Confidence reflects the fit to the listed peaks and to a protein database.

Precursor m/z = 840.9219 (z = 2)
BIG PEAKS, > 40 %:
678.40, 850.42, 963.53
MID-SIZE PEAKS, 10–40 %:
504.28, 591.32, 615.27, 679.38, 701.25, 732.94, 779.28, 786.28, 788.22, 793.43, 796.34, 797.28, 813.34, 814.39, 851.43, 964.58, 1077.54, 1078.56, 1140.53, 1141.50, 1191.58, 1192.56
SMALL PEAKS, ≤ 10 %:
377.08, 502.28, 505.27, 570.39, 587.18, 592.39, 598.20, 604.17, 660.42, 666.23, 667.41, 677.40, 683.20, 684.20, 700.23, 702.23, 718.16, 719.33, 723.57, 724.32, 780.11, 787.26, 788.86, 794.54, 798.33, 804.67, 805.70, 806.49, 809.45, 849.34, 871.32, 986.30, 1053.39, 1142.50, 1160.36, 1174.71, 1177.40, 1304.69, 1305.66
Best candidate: SEC(+57.02)LNNIGDSSPLIR(+6.02), secure, 99%
PTMs: carbamidomethylation on C3 and a heavy SILAC label on R15 | Chemical formula: C62[13C]6H115N21O26S | Monoisotopic mass: 1679.8244 Da | Precursor mass error: +2.9 ppm | Source protein: Transportin-1 (TNPO1, Q92973) | Protein positions: 101-115 | Precursor neutral mass: 1679.829 Da | Stretches of unproven order: P12-R15
Marked peaks:
  504.28 y4
  591.32 y5
  678.40 y6
  793.43 y7
  850.42 y8
  963.53 y9
  1077.54 y10
  1191.58 y11
  1304.69 y12
  732.94 y13++
  797.28 y14++
  377.08 b3
  604.17 b5
  718.16 b6
  1177.40 b11
  660.42 y6-H2O
  587.18 b5-NH3
  700.23 b6-H2O
  701.25 b6-NH3
  813.34 b7-H2O
  871.32 b8-NH3
  986.30 b9-NH3
  1160.36 b11-NH3
  505.27 y4 isotope
  592.39 y5 isotope
  679.38 y6 isotope
  702.23 b6-NH3 isotope
  719.33 b6 isotope
  794.54 y7 isotope
  851.43 y8 isotope
  964.58 y9 isotope
  1078.56 y10 isotope
  1192.56 y11 isotope
  1305.66 y12 isotope

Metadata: Material from Homo sapiens was analysed. Sample conditions: strain: RPE-1; material: cell lysate; extract: GFP nanotrap immunoprecipitation; silac channels: GFP (light), GFP-SNX3 (medium), GFP-SNX12 (heavy). Protein digestion was performed with trypsin. Data were collected with CID fragmentation on LTQ Orbitrap Velos. MS2 resolution: low (0.5 m/z tolerance).